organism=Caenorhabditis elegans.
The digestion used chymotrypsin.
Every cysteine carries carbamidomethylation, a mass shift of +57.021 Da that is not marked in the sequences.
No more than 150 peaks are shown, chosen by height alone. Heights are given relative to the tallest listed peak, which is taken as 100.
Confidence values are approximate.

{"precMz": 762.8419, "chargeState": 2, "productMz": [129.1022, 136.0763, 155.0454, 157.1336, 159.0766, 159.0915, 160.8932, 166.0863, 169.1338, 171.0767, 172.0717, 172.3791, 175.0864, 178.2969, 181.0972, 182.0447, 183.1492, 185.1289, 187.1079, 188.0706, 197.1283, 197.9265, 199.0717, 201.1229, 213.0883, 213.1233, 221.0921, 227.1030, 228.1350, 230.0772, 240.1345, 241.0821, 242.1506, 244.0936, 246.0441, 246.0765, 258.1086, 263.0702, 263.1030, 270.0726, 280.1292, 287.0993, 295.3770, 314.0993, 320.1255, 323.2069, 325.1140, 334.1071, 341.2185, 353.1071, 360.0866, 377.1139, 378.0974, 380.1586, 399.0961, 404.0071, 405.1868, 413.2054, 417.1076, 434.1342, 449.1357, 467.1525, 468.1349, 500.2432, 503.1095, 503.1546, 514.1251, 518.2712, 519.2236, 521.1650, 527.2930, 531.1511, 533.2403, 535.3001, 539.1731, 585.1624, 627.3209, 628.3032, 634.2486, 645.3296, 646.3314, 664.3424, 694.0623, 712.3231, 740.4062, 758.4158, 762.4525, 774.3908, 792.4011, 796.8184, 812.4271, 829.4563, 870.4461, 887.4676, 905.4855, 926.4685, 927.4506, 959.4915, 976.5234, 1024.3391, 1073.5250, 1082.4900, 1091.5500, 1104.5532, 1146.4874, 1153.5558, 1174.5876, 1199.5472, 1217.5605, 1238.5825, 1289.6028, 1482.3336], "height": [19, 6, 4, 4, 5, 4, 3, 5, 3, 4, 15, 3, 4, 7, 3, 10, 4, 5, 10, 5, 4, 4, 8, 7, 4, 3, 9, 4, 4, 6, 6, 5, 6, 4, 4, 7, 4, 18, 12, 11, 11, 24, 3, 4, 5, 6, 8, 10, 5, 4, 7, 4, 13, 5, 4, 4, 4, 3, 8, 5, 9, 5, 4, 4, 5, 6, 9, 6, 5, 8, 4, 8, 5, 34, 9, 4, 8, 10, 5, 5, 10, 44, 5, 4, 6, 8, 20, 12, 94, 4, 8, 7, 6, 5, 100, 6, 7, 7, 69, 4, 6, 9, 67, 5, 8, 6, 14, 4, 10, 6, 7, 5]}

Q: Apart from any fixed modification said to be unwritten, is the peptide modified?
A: Yes, oxidation on M4.

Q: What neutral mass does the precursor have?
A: 1523.669 Da [(m/z − 1.00728) × 2].

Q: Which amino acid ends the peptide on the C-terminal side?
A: Phenylalanine (F).

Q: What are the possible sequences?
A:
- GNDM[Oxidation]DALQERVNF (confidence 0.99)

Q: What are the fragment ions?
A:
mz,ion
155.0454,b(2)-NH3
157.1336,int. AL-CO
166.0863,y(1)
172.0717,b(2)
185.1289,int. AL
230.0772,int. ND
242.1506,int. LQ
258.1086,int. QE
263.0702,int. DM[Oxidation]
263.1030,y(2)-NH3
270.0726,b(3)-NH3
280.1292,y(2)
287.0993,b(3)
334.1071,int. M[Oxidation]DA
377.1139,int. NDM[Oxidation]
378.0974,int. DM[Oxidation]D
417.1076,b(4)-NH3
434.1342,b(4)
449.1357,int. DM[Oxidation]DA
518.2712,y(4)-NH3
527.2930,int. LQER
531.1511,b(5)-H2O
535.3001,y(4)
646.3314,y(5)-H2O
664.3424,y(5)
774.3908,y(6)-H2O
792.4011,y(6)
887.4676,y(7)-H2O
905.4855,y(7)
959.4915,y(8)-NH3
976.5234,y(8)
1082.4900,b(10)-CH4SO
1091.5500,y(9)
1146.4874,b(10)
1174.5876,y(10)-CH4SO
1238.5825,y(10)

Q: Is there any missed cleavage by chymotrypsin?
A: The count is 1, after L7.

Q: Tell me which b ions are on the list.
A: b2, b3, b4 and b10.